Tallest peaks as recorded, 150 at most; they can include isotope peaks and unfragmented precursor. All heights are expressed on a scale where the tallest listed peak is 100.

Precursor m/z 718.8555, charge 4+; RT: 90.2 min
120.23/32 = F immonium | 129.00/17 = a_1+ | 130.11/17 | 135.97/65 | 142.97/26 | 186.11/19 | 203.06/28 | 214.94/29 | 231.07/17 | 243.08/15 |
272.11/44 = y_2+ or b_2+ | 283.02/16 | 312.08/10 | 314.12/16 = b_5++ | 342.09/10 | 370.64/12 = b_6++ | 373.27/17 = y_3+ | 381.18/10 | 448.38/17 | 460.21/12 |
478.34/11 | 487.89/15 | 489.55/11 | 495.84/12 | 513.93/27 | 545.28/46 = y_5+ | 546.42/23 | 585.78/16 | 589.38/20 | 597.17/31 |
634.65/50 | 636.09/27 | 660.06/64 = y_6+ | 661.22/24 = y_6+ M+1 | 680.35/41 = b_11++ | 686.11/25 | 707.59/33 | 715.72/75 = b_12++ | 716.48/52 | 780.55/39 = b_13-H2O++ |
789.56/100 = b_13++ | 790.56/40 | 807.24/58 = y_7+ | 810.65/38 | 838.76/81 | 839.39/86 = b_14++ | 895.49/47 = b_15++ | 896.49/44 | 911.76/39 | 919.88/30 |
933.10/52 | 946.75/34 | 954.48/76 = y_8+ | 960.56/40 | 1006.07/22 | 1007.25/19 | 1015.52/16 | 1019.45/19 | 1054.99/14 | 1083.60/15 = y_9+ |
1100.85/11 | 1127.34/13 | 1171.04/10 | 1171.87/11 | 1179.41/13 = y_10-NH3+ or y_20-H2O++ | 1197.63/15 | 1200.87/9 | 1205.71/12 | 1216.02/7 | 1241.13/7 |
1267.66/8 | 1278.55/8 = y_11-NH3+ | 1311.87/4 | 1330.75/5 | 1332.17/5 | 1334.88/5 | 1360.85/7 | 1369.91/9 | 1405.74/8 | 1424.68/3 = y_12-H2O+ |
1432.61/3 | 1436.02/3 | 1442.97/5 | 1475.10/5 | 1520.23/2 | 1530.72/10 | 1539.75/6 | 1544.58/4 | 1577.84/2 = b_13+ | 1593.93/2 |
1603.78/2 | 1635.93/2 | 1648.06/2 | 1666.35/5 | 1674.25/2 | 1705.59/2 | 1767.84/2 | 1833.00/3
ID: RDPQELLHNQQAFVIEFFDGDTPR
Chance of being right: 0.99
Modifications: none; Bond coverage: 12 of 23; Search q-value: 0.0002; From protein: Centrosomal protein of 170 kDa protein B (Cep170b, Q80U49); Observed mass: 2871.393 Da; Residues the ladder does not order: R1-E5, L7-Q11, G20-D21, T22-R24

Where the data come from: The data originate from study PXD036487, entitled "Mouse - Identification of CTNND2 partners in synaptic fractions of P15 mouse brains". Origin (species): Mus musculus. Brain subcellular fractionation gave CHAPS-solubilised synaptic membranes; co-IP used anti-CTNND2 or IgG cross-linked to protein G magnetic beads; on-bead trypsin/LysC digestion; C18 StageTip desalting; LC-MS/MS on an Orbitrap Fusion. Experimental condition: strain: Swiss; material: brain synaptic membrane fraction; time: postnatal day 15. Proteins were proteolysed with trypsin. Spectra from Orbitrap Fusion, fragmentation method HCD. Fragments were measured at unit resolution, so match them within 0.5 m/z.